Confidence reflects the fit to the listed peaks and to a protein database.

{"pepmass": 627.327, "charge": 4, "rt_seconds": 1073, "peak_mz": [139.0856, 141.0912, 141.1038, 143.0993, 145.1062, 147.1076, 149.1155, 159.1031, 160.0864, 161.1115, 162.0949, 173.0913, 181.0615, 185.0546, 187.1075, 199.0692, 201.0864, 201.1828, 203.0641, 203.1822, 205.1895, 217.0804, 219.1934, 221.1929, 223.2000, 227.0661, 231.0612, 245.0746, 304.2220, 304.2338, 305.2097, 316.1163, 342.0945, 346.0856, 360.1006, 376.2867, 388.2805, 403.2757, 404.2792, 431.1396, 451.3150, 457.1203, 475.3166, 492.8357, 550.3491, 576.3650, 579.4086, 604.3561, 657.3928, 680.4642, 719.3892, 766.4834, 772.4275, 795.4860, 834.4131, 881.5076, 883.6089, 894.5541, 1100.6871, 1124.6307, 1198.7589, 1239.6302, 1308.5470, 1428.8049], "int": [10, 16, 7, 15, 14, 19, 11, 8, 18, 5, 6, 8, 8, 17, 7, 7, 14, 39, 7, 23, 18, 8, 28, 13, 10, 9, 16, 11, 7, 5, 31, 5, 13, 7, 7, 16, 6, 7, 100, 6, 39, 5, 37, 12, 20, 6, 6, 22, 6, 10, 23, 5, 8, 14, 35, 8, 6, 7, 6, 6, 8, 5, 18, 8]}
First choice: (itraq8)-VAEDDEDDDVDTK(itraq8)K(itraq8) - 0.99
Modified residues: an iTRAQ 8-plex tag on the N-terminus, an iTRAQ 8-plex tag on K13 and an iTRAQ 8-plex tag on K14
Chemical formula: C84[13C]21H172N25[15N]3O41
Theoretical neutral mass: 2505.2850 Da
Explained intensity: 56%
Cleavages seen: 13 of 13
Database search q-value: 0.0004
Measured neutral mass: 2505.279 Da
Ions assigned:
173.0913: AE-CO internal
199.0692: DT-H2O internal
201.0864: AE internal
203.0641: DD-CO internal
217.0804: DT internal
227.0661: ED-H2O internal
231.0612: DD internal
245.0746: ED internal
305.2097: tag ion
342.0945: EDD-H2O internal
346.0856: DDD internal
360.1006: EDD internal
376.2867: a(1)
404.2792: b(1)
431.1396: AEDD internal
451.3150: y(1)
475.3166: b(2)
492.8357: y(3)^2
550.3491: y(4)^2
576.3650: a(3)
604.3561: b(3)
657.3928: y(6)^2
719.3892: b(4)
772.4275: y(8)^2
834.4131: b(5)
883.6089: y(2)
1198.7589: y(5)
1308.5470: b(9)
1428.8049: y(7)

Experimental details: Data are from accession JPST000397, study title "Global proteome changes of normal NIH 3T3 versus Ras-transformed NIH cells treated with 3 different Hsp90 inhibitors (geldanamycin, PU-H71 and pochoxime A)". In terms of species, the sample is from Mus musculus. Sample details: material: cultured fibroblast cells; time: 24 h treatment; medium: DMEM with 10% fetal bovine serum; mixed in run: normal NIH-3T3 and Ras-transformed NIH-3T3 cells treated with vehicle (DMSO), geldanamycin, PU-H71 or pochoxime A. Digest: trypsin. The mass spectrometer was TripleTOF 5600.